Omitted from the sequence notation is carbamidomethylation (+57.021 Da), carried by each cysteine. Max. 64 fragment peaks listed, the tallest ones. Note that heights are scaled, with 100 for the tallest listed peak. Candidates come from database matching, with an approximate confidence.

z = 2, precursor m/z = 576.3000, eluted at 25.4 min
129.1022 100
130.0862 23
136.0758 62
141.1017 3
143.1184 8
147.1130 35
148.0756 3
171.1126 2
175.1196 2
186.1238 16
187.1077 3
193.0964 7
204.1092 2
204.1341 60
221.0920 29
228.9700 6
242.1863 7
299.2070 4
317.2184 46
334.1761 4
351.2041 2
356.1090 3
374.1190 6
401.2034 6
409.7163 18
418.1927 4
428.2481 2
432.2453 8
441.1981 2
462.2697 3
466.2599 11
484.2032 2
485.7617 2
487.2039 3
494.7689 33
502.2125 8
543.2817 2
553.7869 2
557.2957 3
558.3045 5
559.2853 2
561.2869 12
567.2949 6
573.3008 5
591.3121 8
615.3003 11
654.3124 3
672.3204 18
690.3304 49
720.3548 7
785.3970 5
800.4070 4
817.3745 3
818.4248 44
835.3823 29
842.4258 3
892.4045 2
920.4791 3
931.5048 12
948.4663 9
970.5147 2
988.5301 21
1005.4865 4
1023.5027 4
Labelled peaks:
m/z 129.1022: y1-H2O
m/z 136.0758: immonium Y
m/z 204.1341: y2
m/z 690.3304: y6
m/z 317.2184: y3
m/z 818.4248: y7
m/z 147.1130: y1
m/z 494.7689: y9++
m/z 835.3823: b7
m/z 221.0920: b2
m/z 130.0862: y1-NH3
m/z 988.5301: y9
m/z 409.7163: y7++
m/z 672.3204: y6-H2O
m/z 186.1238: y2-H2O
m/z 561.2869: y5
m/z 931.5048: y8
m/z 466.2599: y8++
m/z 948.4663: b8
m/z 432.2453: y4
m/z 502.2125: int. KEED
m/z 143.1184: int. GL-CO
m/z 591.3121: b5
m/z 193.0964: a2
m/z 242.1863: int. LK
m/z 720.3548: b6
m/z 567.2949: precursor-H2O++
m/z 374.1190: int. EED
m/z 401.2034: y7-NH3++
m/z 573.3008: b5-H2O
m/z 1005.4865: b9
m/z 334.1761: b3
m/z 299.2070: y3-H2O
m/z 418.1927: b7++
m/z 800.4070: y7-H2O
m/z 356.1090: int. EED-H2O
m/z 187.1077: y2-NH3
m/z 487.2039: int. EEDL
m/z 462.2697: b4
m/z 817.3745: b7-H2O
m/z 428.2481: int. GLKE
m/z 171.1126: int. GL
m/z 970.5147: y9-H2O
m/z 543.2817: y5-H2O
m/z 485.7617: y9-H2O++
Candidates, best first:
1. YGLKEEDLGK [99%]
Formula: C51H82N12O18
Mass error: -1.4 ppm
Intensity explained: 92%
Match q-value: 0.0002
Order not shown by the fragments: none

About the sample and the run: Sample conditions: organism: Metallosphaera javensis and Candidatus Micrarchaeota ARM-1; material: whole cells; treatment: co-culture with symbiont ARM-1. Proteins were digested with trypsin. Instrument = Orbitrap Exploris 480; fragmentation = HCD.